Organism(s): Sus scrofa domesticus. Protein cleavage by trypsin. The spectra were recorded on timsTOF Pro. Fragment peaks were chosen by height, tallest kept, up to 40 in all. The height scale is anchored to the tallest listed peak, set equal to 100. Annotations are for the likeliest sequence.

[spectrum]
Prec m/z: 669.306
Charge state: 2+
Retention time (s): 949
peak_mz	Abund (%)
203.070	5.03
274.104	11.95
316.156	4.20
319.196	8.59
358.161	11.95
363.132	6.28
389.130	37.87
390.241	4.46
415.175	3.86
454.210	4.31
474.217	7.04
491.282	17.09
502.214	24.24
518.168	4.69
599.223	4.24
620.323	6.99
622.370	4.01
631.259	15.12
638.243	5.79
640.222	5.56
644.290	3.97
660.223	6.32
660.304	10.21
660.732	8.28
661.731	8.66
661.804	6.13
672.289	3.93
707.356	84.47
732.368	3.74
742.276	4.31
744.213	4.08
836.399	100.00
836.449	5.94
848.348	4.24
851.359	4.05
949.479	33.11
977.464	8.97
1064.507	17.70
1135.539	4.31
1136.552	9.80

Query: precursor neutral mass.
Neutral mass = 2 × (m/z − 1.00728) = 1336.597 Da.

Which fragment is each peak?
319.196 y3 | 390.241 y4 | 491.282 y5 | 620.323 y6 | 707.356 y7 | 836.399 y8 | 949.479 y9 | 1064.507 y10 | 1135.539 y11 | 203.070 b2 | 274.104 b3 | 389.130 b4 | 502.214 b5 | 631.259 b6 | 474.217 a5 | 660.304 precursor-H2O++ | 358.161 int DLE

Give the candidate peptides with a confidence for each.
SDADLESETATAK
Match confidence: firm

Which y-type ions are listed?
y3, y4, y5, y6, y7, y8, y9, y10 and y11.

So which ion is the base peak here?
The annotation at m/z 836.399 is y8, which stands for the last 8 residues (ESETATAK), charge 1+.

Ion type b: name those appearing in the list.
b2, b3, b4, b5 and b6.